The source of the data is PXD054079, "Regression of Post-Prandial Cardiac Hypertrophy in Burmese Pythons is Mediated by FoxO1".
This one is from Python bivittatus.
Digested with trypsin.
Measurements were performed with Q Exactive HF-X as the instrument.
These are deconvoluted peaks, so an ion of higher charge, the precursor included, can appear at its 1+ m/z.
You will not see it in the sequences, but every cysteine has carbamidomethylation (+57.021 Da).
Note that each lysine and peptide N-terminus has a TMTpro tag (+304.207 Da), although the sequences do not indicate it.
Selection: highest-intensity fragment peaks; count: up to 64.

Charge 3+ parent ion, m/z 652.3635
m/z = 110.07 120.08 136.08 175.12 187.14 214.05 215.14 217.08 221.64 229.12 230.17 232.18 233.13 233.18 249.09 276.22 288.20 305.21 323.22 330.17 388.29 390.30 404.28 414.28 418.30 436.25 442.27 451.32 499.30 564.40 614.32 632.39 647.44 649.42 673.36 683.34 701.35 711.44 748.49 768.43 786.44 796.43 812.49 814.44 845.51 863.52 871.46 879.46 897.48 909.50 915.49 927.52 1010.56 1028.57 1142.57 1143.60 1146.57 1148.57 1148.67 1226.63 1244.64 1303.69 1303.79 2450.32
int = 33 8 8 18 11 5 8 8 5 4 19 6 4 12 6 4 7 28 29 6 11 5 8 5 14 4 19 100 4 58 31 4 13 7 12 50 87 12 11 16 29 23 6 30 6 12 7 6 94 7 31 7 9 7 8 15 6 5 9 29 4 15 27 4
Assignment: HGDSITLDTM(+15.99)LK
ID confidence: secure, 99%
Chemical formula: C72[13C]14H145N17[15N]4O27S; Theoretical neutral mass: 1954.0691 Da; Intensity explained: 74%; Backbone bonds with an ion: 11 of 11; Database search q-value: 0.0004; From protein: Aminopeptidase (NPEPPS, A0A9F2KV83); Residues: 710-721; Species: Python bivittatus; Neutral mass: 1954.069 Da; Order taken from the database: none
Explained peaks:
- H immonium, 110.07
- int. IT-CO, 187.14
- int. IT, 215.14
- int. DT, 217.08
- b1++, 221.64
- int. LD, 229.12
- int. TM(+15.99), 249.09
- tag ion, 305.21
- int. TLD, 330.17
- a1, 414.28
- b1, 442.27
- y1, 451.32
- b2, 499.30
- y2, 564.40
- b3, 614.32
- y3-CH4SO, 647.44
- a4, 673.36
- b4-H2O, 683.34
- b4, 701.35
- y3, 711.44
- y4-CH4SO, 748.49
- a5, 786.44
- b5-H2O, 796.43
- y4, 812.49
- b5, 814.44
- y5-CH4SO, 863.52
- b6-H2O, 897.48
- y5-H2O, 909.50
- b6, 915.49
- y5, 927.52
- b7-H2O, 1010.56
- b7, 1028.57
- b8, 1143.60
- b9-H2O, 1226.63
- b9, 1244.64